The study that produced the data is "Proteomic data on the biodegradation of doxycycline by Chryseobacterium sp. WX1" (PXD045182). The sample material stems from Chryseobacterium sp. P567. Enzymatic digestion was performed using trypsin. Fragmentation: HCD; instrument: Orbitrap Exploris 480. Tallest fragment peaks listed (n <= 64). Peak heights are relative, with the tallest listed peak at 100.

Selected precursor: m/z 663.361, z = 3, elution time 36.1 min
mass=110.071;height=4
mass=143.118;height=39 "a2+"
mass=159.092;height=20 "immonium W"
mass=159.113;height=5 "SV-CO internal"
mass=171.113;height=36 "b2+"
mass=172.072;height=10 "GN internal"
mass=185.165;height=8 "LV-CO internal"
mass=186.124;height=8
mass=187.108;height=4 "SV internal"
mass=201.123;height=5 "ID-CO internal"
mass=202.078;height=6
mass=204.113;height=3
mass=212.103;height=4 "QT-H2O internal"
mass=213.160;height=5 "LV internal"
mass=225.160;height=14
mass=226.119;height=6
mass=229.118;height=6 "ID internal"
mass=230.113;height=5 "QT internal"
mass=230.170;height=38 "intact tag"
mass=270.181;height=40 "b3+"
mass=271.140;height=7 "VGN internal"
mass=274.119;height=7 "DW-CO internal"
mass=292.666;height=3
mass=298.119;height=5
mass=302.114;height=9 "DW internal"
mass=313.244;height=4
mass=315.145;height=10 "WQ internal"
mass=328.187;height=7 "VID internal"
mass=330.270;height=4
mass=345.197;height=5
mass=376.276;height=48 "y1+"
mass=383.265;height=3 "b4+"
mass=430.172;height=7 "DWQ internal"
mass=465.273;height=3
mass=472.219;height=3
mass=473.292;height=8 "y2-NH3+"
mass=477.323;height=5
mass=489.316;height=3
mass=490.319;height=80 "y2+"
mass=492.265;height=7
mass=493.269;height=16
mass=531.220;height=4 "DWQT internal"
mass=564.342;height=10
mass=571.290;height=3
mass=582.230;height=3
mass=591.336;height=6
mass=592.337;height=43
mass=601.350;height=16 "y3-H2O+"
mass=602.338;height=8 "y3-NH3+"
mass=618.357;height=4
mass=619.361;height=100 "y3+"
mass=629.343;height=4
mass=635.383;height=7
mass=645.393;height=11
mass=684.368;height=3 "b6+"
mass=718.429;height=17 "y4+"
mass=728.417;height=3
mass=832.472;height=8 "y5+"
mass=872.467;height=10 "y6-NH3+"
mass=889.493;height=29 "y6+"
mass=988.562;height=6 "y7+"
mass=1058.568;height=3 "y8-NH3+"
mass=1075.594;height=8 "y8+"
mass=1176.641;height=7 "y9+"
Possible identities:
  GLVIDWQTSVGNVENK[+229.1629] - 99%
Explained intensity: 77% | Backbone bonds with an ion: 13 of 15 | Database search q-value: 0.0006 | Observed mass: 1987.061 Da | Stretches of unproven order: G1-L2, D5-W6